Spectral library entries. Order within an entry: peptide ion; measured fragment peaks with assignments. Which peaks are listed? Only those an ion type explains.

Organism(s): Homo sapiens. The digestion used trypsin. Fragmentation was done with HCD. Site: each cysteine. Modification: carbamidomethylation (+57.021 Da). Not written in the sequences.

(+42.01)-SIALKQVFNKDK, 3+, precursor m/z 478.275
[120.081,12] [immonium F] [129.102,52] [y1-H2O] [130.050,3] [b1] [130.086,4] [y1-NH3] [147.113,10] [y1] [157.133,11] [internal-IA-CO]
[185.128,9] [internal-IA] [225.122,24] [b2-H2O] [242.185,9] [internal-LK] [243.132,11] [b2] [262.140,10] [y2] [313.223,5] [internal-ALK]
[314.171,16] [b3] [326.178,2] [y5++] [358.171,2] [internal-NKD] [370.245,2] [internal-LKQ] [390.231,6] [y3] [397.568,7] [y10+++]
[427.254,7] [b4] [430.732,4] [y7-H2O++] [431.230,5] [y7-NH3++] [435.263,12] [y11+++] [441.279,7] [internal-ALKQ] [486.265,2] [y4-H2O]
[487.255,2] [y4-NH3] [495.275,6] [y8-NH3++] [503.785,26] [y8++] [504.278,24] [y4] [551.329,2] [y9-H2O++] [551.818,5] [y9-NH3++]
[555.350,2] [b5] [560.328,30] [y9++] [586.841,2] [y10-H2O++] [587.336,12] [y10-NH3++] [595.846,100] [y10++] [634.321,5] [y5-NH3]
[643.863,6] [b11++] [651.346,29] [y5] [652.389,23] [y11++] [665.396,6] [b6-H2O] [683.409,11] [b6] [733.382,2] [y6-NH3]
[750.410,21] [y6] [860.463,6] [y7-H2O] [861.444,18] [y7-NH3] [878.471,26] [y7] [1006.568,7] [y8]
Probability: 0.99